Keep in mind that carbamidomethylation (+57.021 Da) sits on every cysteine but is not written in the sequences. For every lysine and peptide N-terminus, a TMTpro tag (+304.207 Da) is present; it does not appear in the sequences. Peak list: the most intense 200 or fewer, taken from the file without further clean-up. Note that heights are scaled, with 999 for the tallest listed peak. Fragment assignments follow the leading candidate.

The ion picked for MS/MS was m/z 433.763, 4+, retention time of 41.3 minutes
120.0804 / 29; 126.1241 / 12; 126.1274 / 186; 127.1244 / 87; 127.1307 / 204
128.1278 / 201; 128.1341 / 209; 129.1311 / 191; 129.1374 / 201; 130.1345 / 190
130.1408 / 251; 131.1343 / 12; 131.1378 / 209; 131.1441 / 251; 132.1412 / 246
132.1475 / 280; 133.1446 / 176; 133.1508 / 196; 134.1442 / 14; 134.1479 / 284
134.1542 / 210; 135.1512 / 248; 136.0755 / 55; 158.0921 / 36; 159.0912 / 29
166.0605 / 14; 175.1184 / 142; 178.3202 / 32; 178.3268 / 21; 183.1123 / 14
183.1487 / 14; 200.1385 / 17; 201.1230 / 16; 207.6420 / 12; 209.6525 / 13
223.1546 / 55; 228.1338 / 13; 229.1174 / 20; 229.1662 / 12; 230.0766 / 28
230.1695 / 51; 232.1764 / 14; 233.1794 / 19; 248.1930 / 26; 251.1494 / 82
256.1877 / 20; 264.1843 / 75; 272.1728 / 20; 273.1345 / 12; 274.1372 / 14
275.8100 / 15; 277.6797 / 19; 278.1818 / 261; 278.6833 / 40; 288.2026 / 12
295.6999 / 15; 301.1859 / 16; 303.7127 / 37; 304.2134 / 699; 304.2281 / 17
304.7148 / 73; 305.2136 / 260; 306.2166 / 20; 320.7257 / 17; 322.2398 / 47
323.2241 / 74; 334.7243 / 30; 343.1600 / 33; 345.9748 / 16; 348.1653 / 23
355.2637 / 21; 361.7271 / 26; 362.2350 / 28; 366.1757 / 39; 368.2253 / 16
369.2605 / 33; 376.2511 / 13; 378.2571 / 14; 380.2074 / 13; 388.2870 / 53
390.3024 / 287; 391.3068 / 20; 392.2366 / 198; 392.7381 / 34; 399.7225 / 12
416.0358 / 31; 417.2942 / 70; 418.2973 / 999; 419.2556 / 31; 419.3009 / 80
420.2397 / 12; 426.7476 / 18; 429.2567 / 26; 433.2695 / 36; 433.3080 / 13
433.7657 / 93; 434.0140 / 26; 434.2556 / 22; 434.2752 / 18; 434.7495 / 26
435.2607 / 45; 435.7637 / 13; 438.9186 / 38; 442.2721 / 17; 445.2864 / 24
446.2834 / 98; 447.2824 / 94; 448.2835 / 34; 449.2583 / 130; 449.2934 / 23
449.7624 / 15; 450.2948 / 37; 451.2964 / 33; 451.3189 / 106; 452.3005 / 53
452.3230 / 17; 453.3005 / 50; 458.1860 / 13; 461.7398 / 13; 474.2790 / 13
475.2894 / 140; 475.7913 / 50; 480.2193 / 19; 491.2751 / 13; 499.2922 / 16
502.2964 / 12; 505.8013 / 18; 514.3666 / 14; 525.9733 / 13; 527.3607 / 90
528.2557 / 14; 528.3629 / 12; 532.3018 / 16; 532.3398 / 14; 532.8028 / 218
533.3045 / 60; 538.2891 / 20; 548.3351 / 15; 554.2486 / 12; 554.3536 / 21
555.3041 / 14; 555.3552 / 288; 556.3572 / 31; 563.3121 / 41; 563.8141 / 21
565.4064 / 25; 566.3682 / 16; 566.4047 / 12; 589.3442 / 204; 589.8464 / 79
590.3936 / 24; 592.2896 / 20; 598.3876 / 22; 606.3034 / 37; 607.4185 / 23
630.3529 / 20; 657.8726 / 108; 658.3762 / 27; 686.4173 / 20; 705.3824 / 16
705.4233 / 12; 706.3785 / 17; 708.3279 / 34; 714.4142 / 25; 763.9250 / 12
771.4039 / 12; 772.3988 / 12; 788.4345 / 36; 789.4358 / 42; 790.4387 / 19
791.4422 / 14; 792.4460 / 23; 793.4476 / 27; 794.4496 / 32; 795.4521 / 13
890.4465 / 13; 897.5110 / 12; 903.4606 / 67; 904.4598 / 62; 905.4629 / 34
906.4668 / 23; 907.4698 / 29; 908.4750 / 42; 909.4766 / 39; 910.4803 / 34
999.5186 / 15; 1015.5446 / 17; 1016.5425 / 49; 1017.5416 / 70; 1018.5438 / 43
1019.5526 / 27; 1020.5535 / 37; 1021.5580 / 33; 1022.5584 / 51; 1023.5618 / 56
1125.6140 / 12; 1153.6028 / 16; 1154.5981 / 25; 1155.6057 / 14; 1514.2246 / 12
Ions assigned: 175.1184 is y(1); 607.4185 is y(2); 304.2134 is y(2)++; 361.7271 is y(3)++; 475.2894 is y(5)++; 532.8028 is y(6)++; 589.3442 is y(7)++; 657.8726 is y(8)++; 438.9186 is y(8)+++; 418.2973 is b(1); 555.3552 is b(2); 278.1818 is b(2)++; 334.7243 is b(3)++; 392.2366 is b(4)++; 897.5110 is b(5); 449.2583 is b(5)++; 505.8013 is b(6)++; 1125.6140 is b(7); 563.3121 is b(7)++; 158.0921 is y(1)-NH3; 590.3936 is y(2)-NH3; 295.6999 is y(2)-NH3++; 705.4233 is y(3)-NH3; 390.3024 is a(1); 527.3607 is a(2); 429.2567 is precursor-H2O++++; 433.7657 is precursor++++; 200.1385 is int. NL-CO; 201.1230 is int. LD-CO; 223.1546 is int. HL-CO; 228.1338 is int. NL; 229.1174 is int. LD; 230.0766 is int. DN; 251.1494 is int. HL; 343.1600 is int. LDN; 366.1757 is int. HLD; 458.1860 is int. DNLD; 480.2193 is int. HLDN; 548.3351 is int. DK; 305.2136 is intact tag; 126.1241 is reporter; 126.1274 is reporter; 127.1244 is reporter; 127.1307 is reporter; 128.1278 is reporter; 128.1341 is reporter; 129.1311 is reporter; 129.1374 is reporter; 130.1345 is reporter; 130.1408 is reporter; 131.1343 is reporter; 131.1378 is reporter; 131.1441 is reporter; 132.1412 is reporter; 132.1475 is reporter; 133.1446 is reporter; 133.1508 is reporter; 134.1442 is reporter; 134.1479 is reporter; 134.1542 is reporter; 135.1512 is reporter; 278.6833 is b(2)++ M+1; 304.7148 is y(2)++ M+1; 306.2166 is intact tag M+1; 391.3068 is a(1) M+1; 392.7381 is b(4)++ M+1; 419.3009 is b(1) M+1; 434.0140 is precursor++++ M+1; 449.7624 is b(5)++ M+1; 475.7913 is y(5)++ M+1; 528.3629 is a(2) M+1; 533.3045 is y(6)++ M+1; 556.3572 is b(2) M+1; 563.8141 is b(7)++ M+1; 589.8464 is y(7)++ M+1; 658.3762 is y(8)++ M+1
Proposed sequence: IHLDNLDKR - very high, 99%
Modified residues: only the fixed ones
Cleavages seen: 8 of 8
Organism: Homo sapiens
Order not shown by the fragments: none

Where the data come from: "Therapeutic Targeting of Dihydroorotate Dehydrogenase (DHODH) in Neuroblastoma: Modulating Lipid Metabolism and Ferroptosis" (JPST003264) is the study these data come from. The origin of the sample is Homo sapiens. Sample conditions: strain: SK-N-BE(2)C; material: cells; medium: DMEM with 10% fetal bovine serum; mixed conditions: Regorafenib vs DMSO vehicle, DHODH shRNA knockdown vs LacZ control; fraction: fraction 7. The proteins had been digested by trypsin. Instrument: Orbitrap Fusion Lumos (fragmentation by HCD).